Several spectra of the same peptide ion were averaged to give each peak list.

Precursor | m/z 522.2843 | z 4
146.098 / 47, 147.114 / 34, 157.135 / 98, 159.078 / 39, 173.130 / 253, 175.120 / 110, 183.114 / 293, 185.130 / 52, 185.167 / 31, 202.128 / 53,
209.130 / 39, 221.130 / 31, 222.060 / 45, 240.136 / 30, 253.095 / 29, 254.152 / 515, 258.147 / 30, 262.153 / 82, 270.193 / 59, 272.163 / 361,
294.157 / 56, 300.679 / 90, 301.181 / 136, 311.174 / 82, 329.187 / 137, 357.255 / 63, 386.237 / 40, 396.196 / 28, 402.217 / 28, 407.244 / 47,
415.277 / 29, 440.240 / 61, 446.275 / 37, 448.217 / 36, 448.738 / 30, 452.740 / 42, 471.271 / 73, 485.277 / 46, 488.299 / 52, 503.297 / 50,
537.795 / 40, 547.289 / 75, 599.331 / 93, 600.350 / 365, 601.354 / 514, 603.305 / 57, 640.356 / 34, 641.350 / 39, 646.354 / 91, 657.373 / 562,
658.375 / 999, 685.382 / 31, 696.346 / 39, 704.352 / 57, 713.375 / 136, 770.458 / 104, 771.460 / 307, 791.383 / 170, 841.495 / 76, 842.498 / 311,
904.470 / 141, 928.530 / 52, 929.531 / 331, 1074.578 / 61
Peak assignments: {"y1+": 175.120, "y3+": 440.240, "y4+": 603.305, "y5+": 704.352, "y6+": 791.383, "y6++": 396.196, "y7+": 904.470, "y7++": 452.740, "y9+": 1074.578, "y9++": 537.795, "b2+": 270.193, "b4+": 471.271, "b5+": 599.331, "b6+": 713.375, "b6-NH3+": 696.346, "b8-NH3++": 448.738, "a6+": 685.382}
Candidate: RLSNQNVTVAVLSTYQHR
ID confidence: probable, 90%
Molecular formula: C89H148N30O28
Monoisotopic mass: 2085.1079 Da
Share of listed intensity explained: 15%

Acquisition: The sample was sourced from Escherichia coli. Dissociation method: HCD.